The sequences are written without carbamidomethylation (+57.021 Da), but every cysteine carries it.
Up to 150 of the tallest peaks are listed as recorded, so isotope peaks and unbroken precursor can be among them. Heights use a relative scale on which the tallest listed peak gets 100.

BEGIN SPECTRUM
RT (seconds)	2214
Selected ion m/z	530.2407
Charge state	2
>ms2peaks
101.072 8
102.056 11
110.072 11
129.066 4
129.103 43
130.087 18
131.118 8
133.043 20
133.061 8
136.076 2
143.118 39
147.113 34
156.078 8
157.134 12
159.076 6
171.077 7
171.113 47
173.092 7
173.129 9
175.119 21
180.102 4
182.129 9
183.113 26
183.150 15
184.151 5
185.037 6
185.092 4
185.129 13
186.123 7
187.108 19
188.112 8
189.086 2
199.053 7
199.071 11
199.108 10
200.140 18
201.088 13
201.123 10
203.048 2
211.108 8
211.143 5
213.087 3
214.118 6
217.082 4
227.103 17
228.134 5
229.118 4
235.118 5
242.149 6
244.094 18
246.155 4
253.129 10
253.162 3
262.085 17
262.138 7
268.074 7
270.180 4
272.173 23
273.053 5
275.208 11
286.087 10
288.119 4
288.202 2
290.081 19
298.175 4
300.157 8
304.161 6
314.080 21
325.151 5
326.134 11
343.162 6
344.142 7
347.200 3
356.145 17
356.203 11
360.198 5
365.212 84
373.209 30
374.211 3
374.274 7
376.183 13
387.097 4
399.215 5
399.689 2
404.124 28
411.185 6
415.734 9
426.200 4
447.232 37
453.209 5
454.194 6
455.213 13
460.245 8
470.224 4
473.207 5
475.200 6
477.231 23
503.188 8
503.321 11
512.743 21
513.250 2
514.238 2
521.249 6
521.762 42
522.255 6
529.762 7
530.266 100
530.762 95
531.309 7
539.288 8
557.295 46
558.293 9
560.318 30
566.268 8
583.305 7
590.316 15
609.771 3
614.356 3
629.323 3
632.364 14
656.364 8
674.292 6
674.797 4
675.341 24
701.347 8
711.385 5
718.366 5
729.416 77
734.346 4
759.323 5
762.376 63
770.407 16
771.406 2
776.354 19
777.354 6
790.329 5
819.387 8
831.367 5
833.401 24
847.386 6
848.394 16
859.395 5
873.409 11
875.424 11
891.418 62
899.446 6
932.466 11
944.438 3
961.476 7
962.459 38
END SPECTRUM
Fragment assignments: immonium E 102.056 | y1-H2O+ 129.103 | y1-NH3+ 130.087 | a1+ 133.043 | y1+ 147.113 | a2+ 262.085 | b2+ 290.081 | y3+ 373.209 | y3+ M+1 374.211 | b3-NH3+ 387.097 | b3+ 404.124 | y4+ 460.245 | a4+ 475.200 | b4+ 503.188 | y5-H2O+ 539.288 | y5+ 557.295 | y5+ M+1 558.293 | y6+ 656.364 | y7+ 770.407 | y7+ M+1 771.406 | y8+ 899.446
Candidates:
* CENVPSPEK, probability 0.99
Calculated monoisotopic mass: 1058.4703 Da; Mass error: -3.2 ppm; Bond coverage: 7 of 8; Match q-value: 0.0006; Precursor neutral mass: 1058.467 Da; Order not shown by the fragments: P7-E8
Probable co-eluting peptide: QVDQLTNDK (2+, m/z 530.77): b2+ 228.134 | b3+ 343.162 | y3+ 376.183 | y4+ 477.231 | y5+ 590.316 | y7+ 833.401 | y8+ 932.466

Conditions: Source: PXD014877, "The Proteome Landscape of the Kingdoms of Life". Experimental condition: organism: Gallus gallus; fraction: high-pH fraction 7. Protein digestion was performed with trypsin. Instrument and fragmentation method: Q Exactive, HCD.